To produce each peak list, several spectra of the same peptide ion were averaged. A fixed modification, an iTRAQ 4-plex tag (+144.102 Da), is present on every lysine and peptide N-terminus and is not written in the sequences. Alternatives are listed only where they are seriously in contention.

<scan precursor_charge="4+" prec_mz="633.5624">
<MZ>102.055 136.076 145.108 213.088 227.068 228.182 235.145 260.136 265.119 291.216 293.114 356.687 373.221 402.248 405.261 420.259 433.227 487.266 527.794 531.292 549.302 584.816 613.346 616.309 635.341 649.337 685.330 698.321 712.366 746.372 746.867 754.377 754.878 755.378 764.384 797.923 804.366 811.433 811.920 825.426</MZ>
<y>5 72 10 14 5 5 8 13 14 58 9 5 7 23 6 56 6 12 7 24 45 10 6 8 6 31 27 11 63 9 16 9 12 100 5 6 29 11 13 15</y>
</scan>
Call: DLNES[Phospho]PKNEPDIVYEEK
ID confidence: 0.99
Alternative assignments: -
Modifications: phosphorylation on S5
Calculated mass: 2530.2206 Da
Intensity explained: 88%
Backbone bonds with an ion: 11 of 16
Order not fixed by the main ion series: S5-E9, P10-D11
Explained peaks: {"b11-H3PO4²⁺": 755.38, "immonium Y": 136.08, "y4": 712.37, "y1": 291.22, "y2": 420.26, "y3": 549.30, "b9-H3PO4²⁺": 649.34, "b11²⁺": 804.37, "b5-H3PO4": 685.33, "y3-H2O": 531.29, "y2-H2O": 402.25, "int. PKNEPD": 825.43, "int. PD": 213.09, "int. YE-CO": 265.12, "b1": 260.14, "b12-H3PO4²⁺": 811.92, "b3": 487.27, "y5": 811.43, "b9²⁺": 698.32, "whole tag": 145.11, "b8-H3PO4²⁺": 584.82, "int. YE": 293.11, "b4": 616.31, "b2": 373.22, "b7-H3PO4²⁺": 527.79, "int. PKNE": 613.35, "immonium E": 102.06, "y4²⁺": 356.69}

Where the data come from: The specimen is from Plasmodium falciparum. MS2 fragmentation method: HCD.